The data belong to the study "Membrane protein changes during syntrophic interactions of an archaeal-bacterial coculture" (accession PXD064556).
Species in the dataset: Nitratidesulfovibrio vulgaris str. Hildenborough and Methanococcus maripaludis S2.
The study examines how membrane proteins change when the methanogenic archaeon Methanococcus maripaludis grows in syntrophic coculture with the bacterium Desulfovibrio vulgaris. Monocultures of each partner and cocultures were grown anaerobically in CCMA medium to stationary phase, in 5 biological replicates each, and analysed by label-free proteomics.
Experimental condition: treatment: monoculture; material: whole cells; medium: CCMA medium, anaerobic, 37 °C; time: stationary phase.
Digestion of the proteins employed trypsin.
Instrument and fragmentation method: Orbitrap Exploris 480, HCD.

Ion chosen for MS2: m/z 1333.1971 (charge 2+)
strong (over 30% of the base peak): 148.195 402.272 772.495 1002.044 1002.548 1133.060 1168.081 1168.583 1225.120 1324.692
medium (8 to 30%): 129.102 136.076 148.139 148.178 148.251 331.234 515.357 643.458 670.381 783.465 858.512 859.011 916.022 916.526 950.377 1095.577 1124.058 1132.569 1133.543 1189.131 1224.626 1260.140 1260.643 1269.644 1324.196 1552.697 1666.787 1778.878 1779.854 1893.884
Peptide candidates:
  IAYEADGDDGRLFEILDEKLAIAK 0.99
PTMs: none
Elemental formula: C119H189N29O40
Share of listed intensity explained: 77%
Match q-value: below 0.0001
Protein match: Anaerobic Ribonucleoside-triphosphate reductase (nrdD, Q6M0P2)
Position in protein: 484-507
Protein's organism: Methanococcus maripaludis
Measured neutral mass: 2664.380 Da
Stretches of unproven order: I1-D6, G7-D8, G10-E14
What each peak is:
1168.583	b21++ isotope
1324.692	prec-NH3++
1002.548	y18++ isotope
1168.081	b21++
1002.044	y18++
772.495	y7+
1225.120	b22++ isotope
402.272	y4+
1260.643	b23++ isotope
515.357	y5+
1324.196	prec-H2O++
1124.058	b20-NH3++
1132.569	b20++
1224.626	b22++
129.102	y1-H2O+
916.526	y16++ isotope
859.011	y15++ isotope
1893.884	b17+
1552.697	b14+
950.377	b9+
858.512	y15++
643.458	y6+
331.234	y3+
916.022	y16++
1260.140	b23++
1778.878	b16+
136.076	Y immonium